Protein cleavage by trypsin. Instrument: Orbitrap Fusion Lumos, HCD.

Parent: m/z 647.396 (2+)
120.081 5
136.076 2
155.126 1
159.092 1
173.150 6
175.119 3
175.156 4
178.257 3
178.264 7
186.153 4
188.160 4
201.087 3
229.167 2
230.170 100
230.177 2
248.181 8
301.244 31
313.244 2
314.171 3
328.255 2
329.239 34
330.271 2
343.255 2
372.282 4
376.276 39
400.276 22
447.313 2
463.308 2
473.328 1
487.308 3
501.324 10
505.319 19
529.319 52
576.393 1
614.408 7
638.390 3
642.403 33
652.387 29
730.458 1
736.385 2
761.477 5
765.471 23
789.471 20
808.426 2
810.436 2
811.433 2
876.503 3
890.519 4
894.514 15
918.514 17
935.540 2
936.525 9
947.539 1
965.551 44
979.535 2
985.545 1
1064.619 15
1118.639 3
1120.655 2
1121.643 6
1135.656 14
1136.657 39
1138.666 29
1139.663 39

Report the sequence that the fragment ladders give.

Precursor: m/z 647.396; charge: 2+; neutral mass: 1292.777 Da.

y ladder from the C-terminus, baseline water + proton = 19.018:
y1 376.276: +357.258 = K(+229.16)
y2 505.319: +129.043 = E
y3 652.387: +147.068 = F
y4 765.471: +113.084 = L/I
y5 894.514: +129.043 = E
y6 965.551: +71.037 = A
MH+ minus the last y ion: 328.23 = V with the terminal +229.16

Reading from the N-terminal end, the b series starts at a proton (1.007):
b1 329.239: +328.232 = V with the terminal +229.16
b2 400.276: +71.037 = A
b3 529.319: +129.043 = E
b4 642.403: +113.084 = L/I
b5 789.471: +147.068 = F
b6 918.514: +129.043 = E
(MH+ - H2O) less the final b ion: 357.26 = K(+229.16)

Record: peptide (tmt)-VAELFEK(tmt), matched; mass 1292.775 Da, calculated. These steps cannot tell L from I.

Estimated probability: 99%
Fragment annotation:
120.08  imm F
201.09  int AE
230.17  whole tag
301.24  a1
314.17  int AEL
329.24  b1
372.28  a2
376.28  y1
400.28  b2
487.31  y2-H2O
501.32  a3
505.32  y2
529.32  b3
614.41  a4
638.39  p-H2O++
642.40  b4
652.39  y3
761.48  a5
765.47  y4
789.47  b5
876.50  y5-H2O
890.52  a6
894.51  y5
918.51  b6
947.54  y6-H2O
965.55  y6